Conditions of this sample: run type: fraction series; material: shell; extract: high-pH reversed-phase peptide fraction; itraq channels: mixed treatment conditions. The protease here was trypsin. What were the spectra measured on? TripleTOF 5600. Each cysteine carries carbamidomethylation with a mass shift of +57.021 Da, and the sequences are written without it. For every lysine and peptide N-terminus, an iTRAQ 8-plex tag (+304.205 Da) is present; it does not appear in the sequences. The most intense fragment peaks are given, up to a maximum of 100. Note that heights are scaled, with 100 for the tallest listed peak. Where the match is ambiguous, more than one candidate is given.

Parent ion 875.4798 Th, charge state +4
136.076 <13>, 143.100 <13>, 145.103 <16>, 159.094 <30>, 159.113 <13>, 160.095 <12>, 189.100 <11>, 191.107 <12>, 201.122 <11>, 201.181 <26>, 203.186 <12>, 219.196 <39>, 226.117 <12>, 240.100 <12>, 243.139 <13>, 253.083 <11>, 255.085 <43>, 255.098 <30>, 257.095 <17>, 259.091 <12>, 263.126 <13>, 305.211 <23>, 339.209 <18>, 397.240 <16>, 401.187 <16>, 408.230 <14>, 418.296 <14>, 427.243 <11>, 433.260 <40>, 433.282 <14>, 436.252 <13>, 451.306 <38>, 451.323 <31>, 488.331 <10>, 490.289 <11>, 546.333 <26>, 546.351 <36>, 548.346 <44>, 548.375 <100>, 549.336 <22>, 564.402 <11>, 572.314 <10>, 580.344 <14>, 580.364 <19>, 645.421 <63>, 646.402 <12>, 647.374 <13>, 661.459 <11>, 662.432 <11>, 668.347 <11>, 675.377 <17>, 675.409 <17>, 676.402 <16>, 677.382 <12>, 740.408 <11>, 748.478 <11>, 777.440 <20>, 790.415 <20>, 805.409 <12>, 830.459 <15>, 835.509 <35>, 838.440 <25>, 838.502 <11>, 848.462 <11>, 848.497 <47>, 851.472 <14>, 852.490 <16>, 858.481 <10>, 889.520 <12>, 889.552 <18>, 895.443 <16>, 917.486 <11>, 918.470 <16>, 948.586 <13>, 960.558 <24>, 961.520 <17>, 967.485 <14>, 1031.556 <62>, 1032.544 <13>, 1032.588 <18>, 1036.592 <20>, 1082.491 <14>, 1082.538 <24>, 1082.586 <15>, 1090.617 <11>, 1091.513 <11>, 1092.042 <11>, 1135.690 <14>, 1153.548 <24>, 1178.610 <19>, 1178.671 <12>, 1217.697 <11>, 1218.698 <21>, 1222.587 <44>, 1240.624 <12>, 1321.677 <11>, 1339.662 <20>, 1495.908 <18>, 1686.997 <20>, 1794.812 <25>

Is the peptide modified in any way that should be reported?
No.

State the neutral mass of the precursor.
Neutral mass = 4 × (m/z − 1.00728) = 3497.890 Da.

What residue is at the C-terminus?
Residue: lysine (K).

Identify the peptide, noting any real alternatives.
QIEYEDASVDATWPLGSAIEAISSLPK
Probability: 98%

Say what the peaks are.
136.076	imm(Y)
159.094	imm(W)
305.211	tag ion
451.323	y1
546.351	b2
548.375	y2
661.459	y3
675.409	b3
748.478	y4
835.509	y5
948.586	y6
967.485	b5
1082.538	b6
1153.548	b7
1222.587	b8-18
1240.624	b8
1321.677	b9-18
1339.662	b9
1686.997	y14

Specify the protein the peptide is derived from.
Apyrase (Ahy_B06g084334, A0A444YRM2), residues 536 to 562.

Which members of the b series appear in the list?
b2, b3, b5, b6, b7, b8 and b9.